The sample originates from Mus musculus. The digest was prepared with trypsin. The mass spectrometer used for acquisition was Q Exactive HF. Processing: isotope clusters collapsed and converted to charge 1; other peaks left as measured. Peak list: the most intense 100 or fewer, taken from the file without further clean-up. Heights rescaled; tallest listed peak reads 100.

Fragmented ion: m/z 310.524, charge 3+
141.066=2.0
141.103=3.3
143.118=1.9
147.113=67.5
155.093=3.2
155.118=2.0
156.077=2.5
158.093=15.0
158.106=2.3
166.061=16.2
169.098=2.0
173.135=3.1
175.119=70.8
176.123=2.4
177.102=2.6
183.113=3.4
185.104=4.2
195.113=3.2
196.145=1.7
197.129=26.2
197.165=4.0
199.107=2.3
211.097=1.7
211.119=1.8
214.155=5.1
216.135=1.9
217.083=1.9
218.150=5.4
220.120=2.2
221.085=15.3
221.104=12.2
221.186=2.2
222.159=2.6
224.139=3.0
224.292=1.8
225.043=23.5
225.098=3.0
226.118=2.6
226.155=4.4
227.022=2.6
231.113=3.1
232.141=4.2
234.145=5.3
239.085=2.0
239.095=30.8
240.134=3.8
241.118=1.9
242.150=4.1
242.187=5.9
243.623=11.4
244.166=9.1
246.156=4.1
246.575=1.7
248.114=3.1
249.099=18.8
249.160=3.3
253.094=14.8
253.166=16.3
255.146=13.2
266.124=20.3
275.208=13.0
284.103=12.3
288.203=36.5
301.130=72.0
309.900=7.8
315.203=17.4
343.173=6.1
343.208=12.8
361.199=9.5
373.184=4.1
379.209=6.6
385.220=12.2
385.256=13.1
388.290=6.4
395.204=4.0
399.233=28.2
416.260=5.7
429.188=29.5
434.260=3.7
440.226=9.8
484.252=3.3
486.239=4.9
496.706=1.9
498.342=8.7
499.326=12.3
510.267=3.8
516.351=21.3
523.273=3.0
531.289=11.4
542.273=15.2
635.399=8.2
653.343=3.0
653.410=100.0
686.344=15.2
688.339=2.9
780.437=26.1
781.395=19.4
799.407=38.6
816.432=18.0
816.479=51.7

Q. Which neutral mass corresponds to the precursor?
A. Mass (neutral) 928.550 Da, computed as (m/z − 1.00728) × 3.

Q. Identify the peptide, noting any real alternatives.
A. IYHQLKK, very strong

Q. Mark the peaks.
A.
m/z 147.113: y1
m/z 275.208: y2
m/z 388.290: y3
m/z 516.351: y4
m/z 653.410: y5
m/z 816.479: y6
m/z 542.273: b4
m/z 498.342: y4-H2O
m/z 499.326: y4-NH3
m/z 249.160: a2
m/z 379.209: internal HQL
m/z 429.188: internal YHQ

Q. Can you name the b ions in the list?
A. b4.